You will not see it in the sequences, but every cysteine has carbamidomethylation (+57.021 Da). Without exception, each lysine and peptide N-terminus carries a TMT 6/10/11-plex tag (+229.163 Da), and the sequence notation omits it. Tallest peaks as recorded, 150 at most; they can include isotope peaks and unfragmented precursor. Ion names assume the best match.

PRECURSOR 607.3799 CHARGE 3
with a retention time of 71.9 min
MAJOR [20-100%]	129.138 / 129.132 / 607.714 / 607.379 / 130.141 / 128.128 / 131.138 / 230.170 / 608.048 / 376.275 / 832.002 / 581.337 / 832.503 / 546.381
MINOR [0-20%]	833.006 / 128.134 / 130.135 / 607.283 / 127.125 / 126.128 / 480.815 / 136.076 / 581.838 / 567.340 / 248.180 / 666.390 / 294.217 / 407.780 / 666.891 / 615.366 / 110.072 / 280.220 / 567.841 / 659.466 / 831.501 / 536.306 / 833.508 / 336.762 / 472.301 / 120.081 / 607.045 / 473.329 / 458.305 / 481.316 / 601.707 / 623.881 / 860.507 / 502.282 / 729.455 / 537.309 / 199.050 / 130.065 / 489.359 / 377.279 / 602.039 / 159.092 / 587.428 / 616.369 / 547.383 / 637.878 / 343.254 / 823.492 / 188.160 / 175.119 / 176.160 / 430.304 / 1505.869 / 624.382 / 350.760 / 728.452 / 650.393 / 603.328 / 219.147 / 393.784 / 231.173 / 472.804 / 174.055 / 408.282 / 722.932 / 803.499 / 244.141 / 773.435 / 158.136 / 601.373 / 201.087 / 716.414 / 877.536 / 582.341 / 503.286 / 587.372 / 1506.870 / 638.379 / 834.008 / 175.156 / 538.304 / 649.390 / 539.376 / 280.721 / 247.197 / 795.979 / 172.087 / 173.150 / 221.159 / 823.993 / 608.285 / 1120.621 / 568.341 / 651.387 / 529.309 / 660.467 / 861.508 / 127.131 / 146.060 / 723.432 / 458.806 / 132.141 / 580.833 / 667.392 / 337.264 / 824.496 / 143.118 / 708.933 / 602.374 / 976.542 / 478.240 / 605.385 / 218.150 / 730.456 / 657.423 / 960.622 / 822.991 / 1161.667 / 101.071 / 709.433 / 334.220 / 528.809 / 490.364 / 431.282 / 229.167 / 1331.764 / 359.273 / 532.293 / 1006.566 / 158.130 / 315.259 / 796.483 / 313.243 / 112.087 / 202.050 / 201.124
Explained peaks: reporter ion at 126.128; reporter ion at 127.125; reporter ion at 127.131; reporter ion at 128.128; reporter ion at 128.134; reporter ion at 129.132; reporter ion at 129.138; reporter ion at 130.135; reporter ion at 130.141; reporter ion at 131.138; reporter ion isotope at 132.141; W immonium at 159.092; cleaved tag at 230.170; cleaved tag isotope at 231.173; b1^2+ at 294.217; b2^2+ at 350.760; y1 at 376.275; y1 isotope at 377.279; b3^2+ at 407.780; b3^2+ isotope at 408.282; b4^2+ at 472.301; b4^2+ isotope at 472.804; y2 at 489.359; y2 isotope at 490.364; y3 at 546.381; y3 isotope at 547.383; b5^2+ at 581.337; b5^2+ isotope at 581.838; b5^2+ 2nd isotope at 582.341; b1 at 587.428; p-H2O^3+ at 601.373; p-NH3^3+ at 601.707; p-NH3^3+ isotope at 602.039; p-NH3^3+ 2nd isotope at 602.374; p^3+ at 607.379; p^3+ isotope at 607.714; p^3+ 2nd isotope at 608.048; b6^2+ at 637.878; b6^2+ isotope at 638.379; y4 at 659.466; y4 isotope at 660.467; b7^2+ at 666.390; b7^2+ isotope at 666.891; b7^2+ 2nd isotope at 667.392; b8^2+ at 722.932; b8^2+ isotope at 723.432; y5-NH3 at 860.507; y5-NH3 isotope at 861.508; y5 at 877.536; y7 at 1120.621; b5 at 1161.667; b7 at 1331.764
Best match: KINEW[Dioxidation]LGIK
Match confidence: 0.90
Other possibilities: -
Modifications: dioxidation on W5
Calculated monoisotopic mass: 1819.1176 Da
Precursor error: +0.1 ppm
Share of listed intensity explained: 68%
Bonds covered: 8 of 8
Source protein: Phosphatidylinositol 3-kinase regulatory subunit beta (Pik3r2, O08908)
Location: 584-592
Protein's organism: Mus musculus
Precursor neutral mass: 1819.118 Da

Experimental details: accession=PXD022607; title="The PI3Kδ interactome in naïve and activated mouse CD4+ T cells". Derived from Mus musculus. Streptavidin pull-down of p110δ-AviTag or control from lysates; in-gel trypsin digestion; TMT10plex labelling; high-pH reversed-phase fractionation; nLC-MS/MS on Q Exactive Plus with HCD. Experimental condition: material: CD4+ T cell blasts; extract: streptavidin affinity purification; mixed: p110δ-AviTag vs control pull-down, unstimulated vs TCR-stimulated. Enzymatic digestion was performed using trypsin. Which instrument and fragmentation? Q Exactive Plus and HCD.